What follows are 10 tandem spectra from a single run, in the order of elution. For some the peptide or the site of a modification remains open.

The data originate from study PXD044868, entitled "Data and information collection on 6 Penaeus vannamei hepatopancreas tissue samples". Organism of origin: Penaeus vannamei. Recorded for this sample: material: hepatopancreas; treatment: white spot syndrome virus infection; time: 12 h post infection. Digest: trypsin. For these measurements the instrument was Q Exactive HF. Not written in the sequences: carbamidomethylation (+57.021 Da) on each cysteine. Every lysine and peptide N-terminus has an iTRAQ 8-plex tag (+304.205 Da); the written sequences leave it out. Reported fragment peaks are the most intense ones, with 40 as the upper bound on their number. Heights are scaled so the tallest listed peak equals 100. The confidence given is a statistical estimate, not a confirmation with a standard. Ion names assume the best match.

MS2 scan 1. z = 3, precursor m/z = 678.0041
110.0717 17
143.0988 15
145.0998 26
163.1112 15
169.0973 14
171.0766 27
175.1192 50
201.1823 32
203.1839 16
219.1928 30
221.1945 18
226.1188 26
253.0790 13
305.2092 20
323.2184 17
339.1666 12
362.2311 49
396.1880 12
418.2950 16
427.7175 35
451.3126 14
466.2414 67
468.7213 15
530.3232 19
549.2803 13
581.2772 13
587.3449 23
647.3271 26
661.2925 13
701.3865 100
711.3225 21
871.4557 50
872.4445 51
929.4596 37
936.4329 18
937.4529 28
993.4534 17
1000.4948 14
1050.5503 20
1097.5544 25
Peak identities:
m/z 175.1192: y1 +R
m/z 711.3225: y6
m/z 936.4329: y8 +PQ
m/z 468.7213: y8++
m/z 993.4534: y9 +G
m/z 581.2772: y11++ +PA
m/z 362.2311: b1 +G
m/z 530.3232: b3 +PA
m/z 587.3449: b4 +G
m/z 701.3865: b5 +N
m/z 871.4557: b7 +P(+15.99)G
m/z 647.3271: y6-CH4SO
m/z 929.4596: y9-CH4SO
m/z 1000.4948: y10-CH4SO
m/z 549.2803: y11-CH4SO++
m/z 226.1188: int PAG
m/z 339.1666: int P(+15.99)GPA
m/z 396.1880: int P(+15.99)GPAG
Best match: GPAGNP(+15.99)GPAGPQGFQGM(+15.99)R, 70%

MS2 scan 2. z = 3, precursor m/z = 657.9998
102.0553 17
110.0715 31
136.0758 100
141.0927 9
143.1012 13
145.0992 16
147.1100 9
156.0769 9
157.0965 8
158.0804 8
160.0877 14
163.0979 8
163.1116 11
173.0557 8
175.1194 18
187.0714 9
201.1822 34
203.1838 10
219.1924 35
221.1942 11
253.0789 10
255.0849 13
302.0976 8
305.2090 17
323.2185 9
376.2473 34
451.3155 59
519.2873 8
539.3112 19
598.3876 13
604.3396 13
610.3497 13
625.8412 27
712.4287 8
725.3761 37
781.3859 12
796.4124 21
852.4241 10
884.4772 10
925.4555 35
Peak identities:
m/z 451.3155: y1 +K
m/z 598.3876: y2 +F
m/z 712.4287: y3 +N
m/z 884.4772: y5 +GN(+0.98)
m/z 376.2473: b1 +A
m/z 539.3112: b2 +Y
m/z 610.3497: b3 +A
m/z 725.3761: b4 +N(+0.98)
m/z 796.4124: b5 +A
m/z 925.4555: b6 +E
m/z 173.0557: int GN(+0.98)
m/z 187.0714: int AN(+0.98)
m/z 102.0553: Imm-E
m/z 136.0758: Imm-Y
Best match: AYAN(+0.98)AEYGN(+0.98)NFK, 95%
Mods: deamidation on N4 and deamidation on N9; Backbone bonds with an ion: 10 of 11; Protein match: Beta-1,3-glucan binding protein (C7M84_011250, A0A423T1V1); Residues: 1363-1374; Taxon: Penaeus vannamei

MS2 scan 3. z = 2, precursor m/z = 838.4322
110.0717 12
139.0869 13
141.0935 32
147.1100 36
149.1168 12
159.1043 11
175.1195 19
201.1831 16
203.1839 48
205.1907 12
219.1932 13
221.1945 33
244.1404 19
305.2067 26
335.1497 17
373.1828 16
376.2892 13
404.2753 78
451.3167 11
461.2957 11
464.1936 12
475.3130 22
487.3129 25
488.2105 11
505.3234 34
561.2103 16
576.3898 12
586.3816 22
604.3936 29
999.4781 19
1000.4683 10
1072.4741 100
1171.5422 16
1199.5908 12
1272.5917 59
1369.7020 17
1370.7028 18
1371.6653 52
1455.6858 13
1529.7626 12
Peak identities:
m/z 175.1195: y1 +R
m/z 335.1497: y2 +C
m/z 464.1936: y3 +E
m/z 561.2103: y4 +D(-18.01)
m/z 488.2105: y8++
m/z 1072.4741: y9 +P
m/z 1171.5422: y10 +V
m/z 1272.5917: y11 +T
m/z 404.2753: b1 +V
m/z 505.3234: b2 +T
m/z 604.3936: b3 +V
m/z 487.3129: b2-H2O
m/z 586.3816: b3-H2O
m/z 376.2892: a1
Best match: VTVPIVSDD(-18.01)ECR, 80%

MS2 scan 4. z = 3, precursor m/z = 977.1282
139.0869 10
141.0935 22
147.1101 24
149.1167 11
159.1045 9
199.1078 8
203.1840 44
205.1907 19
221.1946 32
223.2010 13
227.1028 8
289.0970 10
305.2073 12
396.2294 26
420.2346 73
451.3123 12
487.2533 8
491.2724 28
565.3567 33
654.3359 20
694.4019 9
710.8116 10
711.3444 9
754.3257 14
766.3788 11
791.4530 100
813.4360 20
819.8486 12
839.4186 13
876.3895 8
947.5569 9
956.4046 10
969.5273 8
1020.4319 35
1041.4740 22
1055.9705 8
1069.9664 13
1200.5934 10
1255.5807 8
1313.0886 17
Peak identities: no ion series assigned
Best match: unidentified

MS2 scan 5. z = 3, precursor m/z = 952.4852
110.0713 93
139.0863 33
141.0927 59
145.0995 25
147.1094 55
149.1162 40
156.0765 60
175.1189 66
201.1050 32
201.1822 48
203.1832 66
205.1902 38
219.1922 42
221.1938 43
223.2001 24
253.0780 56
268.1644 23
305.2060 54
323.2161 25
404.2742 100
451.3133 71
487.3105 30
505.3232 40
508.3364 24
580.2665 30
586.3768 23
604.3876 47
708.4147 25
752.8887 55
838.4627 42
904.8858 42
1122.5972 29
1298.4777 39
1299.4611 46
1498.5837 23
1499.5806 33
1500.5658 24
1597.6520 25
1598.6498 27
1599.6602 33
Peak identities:
m/z 451.3133: y1 +K
m/z 580.2665: b6++
m/z 904.8858: b12++
m/z 110.0713: Imm-H
Best match: W(+15.99)EEEHQYGNAEDIAEGIIK, 25% or WEEEH(+15.99)QYGNAEDIAEGIIK, 10% or HGEGGHSPQAVTLATGEGGHSPRRR, 10%

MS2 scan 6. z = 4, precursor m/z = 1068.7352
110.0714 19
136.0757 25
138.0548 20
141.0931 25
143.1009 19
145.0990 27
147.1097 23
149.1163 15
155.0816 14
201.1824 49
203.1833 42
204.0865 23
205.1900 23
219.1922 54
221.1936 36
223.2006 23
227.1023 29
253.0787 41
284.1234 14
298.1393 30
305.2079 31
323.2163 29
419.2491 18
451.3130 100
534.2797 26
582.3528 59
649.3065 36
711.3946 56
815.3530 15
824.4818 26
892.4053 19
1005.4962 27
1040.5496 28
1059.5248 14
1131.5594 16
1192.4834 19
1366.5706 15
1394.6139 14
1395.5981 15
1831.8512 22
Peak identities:
m/z 451.3130: y1 +K
m/z 582.3528: y2 +M
m/z 711.3946: y3 +E
m/z 824.4818: y4 +I
m/z 1040.5496: y6 +SE
m/z 419.2491: b1 +N
m/z 1192.4834: b18++
m/z 284.1234: int GPE
m/z 298.1393: int PEA
m/z 110.0714: Imm-H
m/z 136.0757: Imm-Y
m/z 305.2079: intact tag
Best match: NWGHHWNEN(+0.98)GASDNPCSDIYAGPEAFSEIEMK, 65% or NWGHHWN(+0.98)ENGASDNPCSDIYAGPEAFSEIEMK, 10% or NWGHHWNENGASDN(+0.98)PCSDIYAGPEAFSEIEMK, 10%
The fragments leave the site open.

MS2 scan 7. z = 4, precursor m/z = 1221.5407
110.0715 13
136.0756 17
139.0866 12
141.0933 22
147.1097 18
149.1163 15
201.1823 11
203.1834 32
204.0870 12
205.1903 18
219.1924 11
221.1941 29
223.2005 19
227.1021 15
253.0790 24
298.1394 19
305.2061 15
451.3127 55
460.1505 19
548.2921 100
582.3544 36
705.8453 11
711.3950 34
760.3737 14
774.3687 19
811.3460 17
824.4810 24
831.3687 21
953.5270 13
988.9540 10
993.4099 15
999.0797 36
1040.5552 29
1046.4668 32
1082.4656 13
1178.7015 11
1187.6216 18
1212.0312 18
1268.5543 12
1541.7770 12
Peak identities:
m/z 451.3127: y1 +K
m/z 582.3544: y2 +M
m/z 711.3950: y3 +E
m/z 824.4810: y4 +I
m/z 953.5270: y5 +E
m/z 1040.5552: y6 +S
m/z 1187.6216: y7 +F
m/z 1541.7770: y11
m/z 548.2921: b3 +GAD
m/z 760.3737: b5 +PN(+0.98)
m/z 705.8453: b10++
m/z 774.3687: b11++ +H
m/z 988.9540: b14++ +WNE
m/z 1046.4668: b15++ +N(+0.98)
m/z 1268.5543: b20++
m/z 999.0797: b24+++
m/z 227.1021: int PE
m/z 298.1394: int PEA
m/z 460.1505: int PCSD
m/z 110.0715: Imm-H
m/z 136.0756: Imm-Y
Best match: GADPN(+0.98)RNWGHHWNEN(+0.98)GASDNPCSDIYAGPEAFSEIEMK, 80%

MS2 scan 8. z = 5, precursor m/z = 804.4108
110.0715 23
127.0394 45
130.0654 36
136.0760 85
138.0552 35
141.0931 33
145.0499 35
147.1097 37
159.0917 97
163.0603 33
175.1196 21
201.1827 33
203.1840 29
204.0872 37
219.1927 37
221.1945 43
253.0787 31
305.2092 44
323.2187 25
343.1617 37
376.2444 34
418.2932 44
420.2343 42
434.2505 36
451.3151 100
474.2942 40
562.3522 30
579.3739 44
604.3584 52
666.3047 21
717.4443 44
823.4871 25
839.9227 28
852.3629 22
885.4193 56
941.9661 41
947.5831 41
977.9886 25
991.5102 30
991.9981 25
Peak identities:
m/z 451.3151: y1 +K
m/z 579.3739: y2 +Q
m/z 947.5831: y6
m/z 474.2942: y6++
m/z 376.2444: b1 +A
m/z 604.3584: b3 +ID
m/z 717.4443: b4 +I
m/z 885.4193: b15++
m/z 941.9661: b16++ +I
m/z 991.5102: b17++ +V
m/z 562.3522: y2-NH3
m/z 343.1617: int SPSA
m/z 110.0715: Imm-H
m/z 159.0917: Imm-W
m/z 305.2092: intact tag
Best match: AIDIPAQ(+0.98)GHAASGDCIVSGWGALTEGGSSPSALQK, 75%

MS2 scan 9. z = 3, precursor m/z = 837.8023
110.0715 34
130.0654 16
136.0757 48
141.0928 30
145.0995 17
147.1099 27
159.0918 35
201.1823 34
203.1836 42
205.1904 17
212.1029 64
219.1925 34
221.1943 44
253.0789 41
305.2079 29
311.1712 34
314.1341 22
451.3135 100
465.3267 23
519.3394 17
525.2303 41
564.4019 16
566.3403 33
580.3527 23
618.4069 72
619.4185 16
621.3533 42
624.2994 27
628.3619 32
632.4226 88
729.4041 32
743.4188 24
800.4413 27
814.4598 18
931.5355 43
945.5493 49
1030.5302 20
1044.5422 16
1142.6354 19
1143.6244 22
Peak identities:
m/z 451.3135: y1 +K
m/z 566.3403: y2 +D
m/z 729.4041: y3 +Y
m/z 800.4413: y4 +A
m/z 1044.5422: y6 +TE(+14.02)
m/z 519.3394: b2 +TI
m/z 618.4069: b3 +V
m/z 931.5355: b6 +PTD
m/z 1142.6354: b8 +PN
m/z 311.1712: int PNV
m/z 314.1341: int PTD
m/z 136.0757: Imm-Y
m/z 305.2079: intact tag
Best match: TIVPTDPNVILTE(+14.02)AYDK, 40% or TIVPTDPNVILTEAYD(+14.02)K, 25% or TIVPTD(+14.02)PNVILTEAYDK, 15%
The fragments leave the site open.

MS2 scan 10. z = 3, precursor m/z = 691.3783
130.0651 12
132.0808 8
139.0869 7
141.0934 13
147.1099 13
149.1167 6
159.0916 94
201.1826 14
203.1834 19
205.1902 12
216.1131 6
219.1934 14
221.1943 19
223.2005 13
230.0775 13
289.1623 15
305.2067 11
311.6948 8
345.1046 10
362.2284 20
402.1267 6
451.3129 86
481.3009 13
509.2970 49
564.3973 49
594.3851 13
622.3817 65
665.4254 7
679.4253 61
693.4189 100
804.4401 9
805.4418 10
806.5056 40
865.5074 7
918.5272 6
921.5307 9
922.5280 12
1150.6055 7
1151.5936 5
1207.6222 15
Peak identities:
m/z 451.3129: y1 +K
m/z 564.3973: y2 +L
m/z 679.4253: y3 +D
m/z 865.5074: y4 +W
m/z 922.5280: y5 +G
m/z 1151.5936: y7 +ND
m/z 362.2284: b1 +G
m/z 509.2970: b2 +F
m/z 622.3817: b3 +L
m/z 693.4189: b4 +A
m/z 806.5056: b5 +I
m/z 921.5307: b6 +N(+0.98)
m/z 1150.6055: b8 +ND
m/z 1207.6222: b9 +G
m/z 481.3009: a2
m/z 594.3851: a3
m/z 665.4254: a4
m/z 230.0775: int N(+0.98)N
m/z 345.1046: int N(+0.98)ND
m/z 402.1267: int N(+0.98)NDG
m/z 159.0916: Imm-W
Best match: GFLAIN(+0.98)NDGWDLK, 98%
Mods: deamidation on N6; Backbone bonds with an ion: 11 of 12